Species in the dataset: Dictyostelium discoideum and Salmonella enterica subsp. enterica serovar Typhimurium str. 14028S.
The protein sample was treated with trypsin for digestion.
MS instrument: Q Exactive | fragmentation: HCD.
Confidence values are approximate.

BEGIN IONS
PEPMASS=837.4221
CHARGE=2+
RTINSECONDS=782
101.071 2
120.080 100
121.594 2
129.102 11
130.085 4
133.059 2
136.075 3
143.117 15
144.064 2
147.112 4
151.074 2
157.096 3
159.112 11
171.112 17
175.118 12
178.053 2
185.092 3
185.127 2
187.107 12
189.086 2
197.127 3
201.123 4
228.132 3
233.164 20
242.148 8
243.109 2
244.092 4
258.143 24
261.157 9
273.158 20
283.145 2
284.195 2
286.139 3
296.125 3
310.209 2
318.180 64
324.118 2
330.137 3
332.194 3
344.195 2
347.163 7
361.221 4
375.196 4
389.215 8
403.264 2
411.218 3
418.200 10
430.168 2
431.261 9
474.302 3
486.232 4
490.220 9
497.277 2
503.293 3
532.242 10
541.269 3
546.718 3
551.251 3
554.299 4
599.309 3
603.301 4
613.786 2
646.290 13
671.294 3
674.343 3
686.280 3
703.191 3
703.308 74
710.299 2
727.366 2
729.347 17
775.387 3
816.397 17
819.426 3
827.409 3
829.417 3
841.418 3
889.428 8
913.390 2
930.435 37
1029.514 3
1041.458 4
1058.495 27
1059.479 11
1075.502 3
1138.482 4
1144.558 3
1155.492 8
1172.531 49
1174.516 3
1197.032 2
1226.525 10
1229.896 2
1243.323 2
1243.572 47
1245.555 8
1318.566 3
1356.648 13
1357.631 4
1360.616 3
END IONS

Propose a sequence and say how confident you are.
GLFIANQNIGNNAD[Carbamidomethyl]R - 90%

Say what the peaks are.
101.07 = Q immonium; 120.08 = F immonium; 143.12 = a2+; 171.11 = b2+; 175.12 = y1+; 185.13 = int IA; 228.13 = int NI; 233.16 = int LF-CO; 243.11 = int NQ; 244.09 = int AD[Carbamidomethyl]; 261.16 = int LF; 318.18 = b3+; 330.14 = y2-NH3+; 332.19 = int FIA; 347.16 = y2+; 418.20 = y3+; 431.26 = b4+; 532.24 = y4+; 599.31 = b6-NH3+; 613.79 = y11-NH3++; 646.29 = y5+; 686.28 = y6-NH3+; 703.31 = y6+; 727.37 = b7-NH3+; 816.40 = y7+; 841.42 = b8-NH3+; 930.44 = y8+; 1041.46 = y9-NH3+; 1058.50 = y9+; 1155.49 = y10-NH3+; 1172.53 = y10+; 1243.57 = y11+; 1356.65 = y12+